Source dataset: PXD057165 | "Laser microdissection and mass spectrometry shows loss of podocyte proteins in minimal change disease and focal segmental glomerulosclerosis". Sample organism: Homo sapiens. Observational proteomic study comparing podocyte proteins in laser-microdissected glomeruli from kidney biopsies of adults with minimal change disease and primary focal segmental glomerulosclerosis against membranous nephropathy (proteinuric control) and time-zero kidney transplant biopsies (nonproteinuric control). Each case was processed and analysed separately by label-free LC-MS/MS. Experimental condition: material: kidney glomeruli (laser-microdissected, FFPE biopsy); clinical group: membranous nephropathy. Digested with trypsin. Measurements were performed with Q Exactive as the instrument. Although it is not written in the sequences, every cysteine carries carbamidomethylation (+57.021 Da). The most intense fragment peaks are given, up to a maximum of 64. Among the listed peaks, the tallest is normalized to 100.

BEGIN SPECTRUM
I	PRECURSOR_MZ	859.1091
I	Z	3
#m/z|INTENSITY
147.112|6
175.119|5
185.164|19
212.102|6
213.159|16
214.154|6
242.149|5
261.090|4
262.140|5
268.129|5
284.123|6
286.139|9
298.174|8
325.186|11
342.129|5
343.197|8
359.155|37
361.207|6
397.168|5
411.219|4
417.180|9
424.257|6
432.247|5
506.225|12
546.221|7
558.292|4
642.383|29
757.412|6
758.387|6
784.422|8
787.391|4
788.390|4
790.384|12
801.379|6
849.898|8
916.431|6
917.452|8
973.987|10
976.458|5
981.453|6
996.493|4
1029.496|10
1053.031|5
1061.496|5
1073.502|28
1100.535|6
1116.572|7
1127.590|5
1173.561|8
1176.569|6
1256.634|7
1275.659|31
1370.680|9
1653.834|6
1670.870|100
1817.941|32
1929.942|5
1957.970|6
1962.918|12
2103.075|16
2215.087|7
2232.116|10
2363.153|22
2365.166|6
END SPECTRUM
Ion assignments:
y1 147.112
a2 185.164
b2 213.159
internal ME 261.090
y2 262.140
internal EK[Formyl]-H2O 268.129
internal EK[Formyl] 286.139
y3-H2O 343.197
y3 361.207
internal MEK[Formyl] 417.180
y4 432.247
internal MEK[Formyl]E 546.221
y6 642.383
y7 757.412
y20^3 788.390
y17^2 973.987
y19^2 1116.572
y10 1127.590
y20-NH3^2 1173.561
y11 1256.634
y15-NH3 1653.834
y15 1670.870
y16 1817.941
y17-NH3 1929.942
y18 2103.075
b19 2215.087
y19 2232.116
y20 2363.153
Best match: VLMEK[Formyl]EFPGFLENQKDPLAVDK (fairly high)
Chemical formula: C117H183N27O36S
Calculated mass: 2574.3040 Da
Bonds covered: 14 of 21
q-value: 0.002
Protein match: Protein S100-A10 (S100A10, P60903)
Observed mass: 2574.305 Da